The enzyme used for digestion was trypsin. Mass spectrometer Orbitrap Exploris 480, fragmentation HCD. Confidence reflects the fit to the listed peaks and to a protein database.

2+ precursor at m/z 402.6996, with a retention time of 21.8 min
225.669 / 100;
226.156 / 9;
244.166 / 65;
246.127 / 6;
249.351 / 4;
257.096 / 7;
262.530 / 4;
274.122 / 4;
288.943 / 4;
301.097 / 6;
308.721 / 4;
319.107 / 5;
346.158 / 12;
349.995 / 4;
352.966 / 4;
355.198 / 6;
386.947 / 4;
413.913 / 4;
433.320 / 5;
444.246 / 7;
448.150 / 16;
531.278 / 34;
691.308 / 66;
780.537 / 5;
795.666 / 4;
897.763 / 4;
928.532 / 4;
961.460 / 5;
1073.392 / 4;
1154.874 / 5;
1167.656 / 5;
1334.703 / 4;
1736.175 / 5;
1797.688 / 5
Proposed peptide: IC[+57.0215]SAEPK (prob. 98%)
Modified residues: carbamidomethylation on C2
Theoretical neutral mass: 803.3847 Da
Mass error: -0.1 ppm
Cleavages seen: 4 of 6
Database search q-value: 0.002
Measured neutral mass: 803.385 Da
Specificity: one end was not made by the enzyme
Residues whose order the peaks leave open: A4-E5, P6-K7
Fragment matches:
225.669 / 100 [n/a];
226.156 / 9 [y2-H2O];
244.166 / 65 [y2];
246.127 / 6 [a2];
249.351 / 4 [n/a];
257.096 / 7 [n/a];
262.530 / 4 [n/a];
274.122 / 4 [b2];
288.943 / 4 [n/a];
301.097 / 6 [C[+57.0215]SA-H2O internal];
308.721 / 4 [n/a];
319.107 / 5 [C[+57.0215]SA internal];
346.158 / 12 [y6^2+];
349.995 / 4 [n/a];
352.966 / 4 [n/a];
355.198 / 6 [y3-H2O];
386.947 / 4 [n/a];
413.913 / 4 [n/a];
433.320 / 5 [n/a];
444.246 / 7 [y4];
448.150 / 16 [C[+57.0215]SAE internal];
531.278 / 34 [y5];
691.308 / 66 [y6];
780.537 / 5 [n/a];
795.666 / 4 [n/a];
897.763 / 4 [n/a];
928.532 / 4 [n/a];
961.460 / 5 [n/a];
1073.392 / 4 [n/a];
1154.874 / 5 [n/a];
1167.656 / 5 [n/a];
1334.703 / 4 [n/a];
1736.175 / 5 [n/a];
1797.688 / 5 [n/a]